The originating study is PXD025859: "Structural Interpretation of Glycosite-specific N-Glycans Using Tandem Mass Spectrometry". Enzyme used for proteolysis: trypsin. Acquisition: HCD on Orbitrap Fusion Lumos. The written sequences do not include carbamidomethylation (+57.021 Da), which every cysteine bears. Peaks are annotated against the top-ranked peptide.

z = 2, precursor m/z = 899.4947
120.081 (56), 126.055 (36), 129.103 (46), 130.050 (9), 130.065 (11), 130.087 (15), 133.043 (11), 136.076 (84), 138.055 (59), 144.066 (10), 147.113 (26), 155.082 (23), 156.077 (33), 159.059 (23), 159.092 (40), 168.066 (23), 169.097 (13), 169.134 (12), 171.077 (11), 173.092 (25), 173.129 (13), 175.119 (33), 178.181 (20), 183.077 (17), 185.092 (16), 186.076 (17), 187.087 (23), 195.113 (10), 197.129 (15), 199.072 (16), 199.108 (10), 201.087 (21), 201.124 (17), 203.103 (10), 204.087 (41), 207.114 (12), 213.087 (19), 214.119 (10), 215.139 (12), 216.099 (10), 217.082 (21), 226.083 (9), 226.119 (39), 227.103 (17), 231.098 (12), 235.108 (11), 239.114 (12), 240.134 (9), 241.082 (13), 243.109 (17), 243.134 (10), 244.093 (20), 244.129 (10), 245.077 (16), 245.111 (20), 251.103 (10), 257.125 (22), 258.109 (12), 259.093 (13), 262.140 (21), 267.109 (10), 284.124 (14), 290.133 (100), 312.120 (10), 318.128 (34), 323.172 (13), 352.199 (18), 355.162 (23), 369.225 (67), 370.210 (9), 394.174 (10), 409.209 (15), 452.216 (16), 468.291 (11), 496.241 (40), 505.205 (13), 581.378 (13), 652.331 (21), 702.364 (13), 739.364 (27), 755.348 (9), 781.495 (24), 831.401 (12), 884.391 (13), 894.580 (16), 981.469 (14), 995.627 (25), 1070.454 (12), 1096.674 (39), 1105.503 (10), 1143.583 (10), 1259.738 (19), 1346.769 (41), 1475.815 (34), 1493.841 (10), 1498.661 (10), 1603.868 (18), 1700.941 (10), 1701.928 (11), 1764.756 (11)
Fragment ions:
mz,ion
175.119,y1+
369.225,y3+
468.291,y4+
581.378,y5+
781.495,y7+
894.580,y8+
995.627,y9+
1096.674,y10+
1259.738,y11+
1346.769,y12+
1475.815,y13+
1603.868,y14+
195.113,b2+
323.172,b3+
452.216,b4+
352.199,y3-NH3+
355.162,int(PQE)
136.076,imm(Y)
Top hit: PPQESYTTITVLVPPR
Confidence: firm, 99%
PTMs: none; Precursor error: +4.2 ppm; Intensity explained: 25%; Cleavages seen: 12 of 15; Peptide ends: one end was not made by the enzyme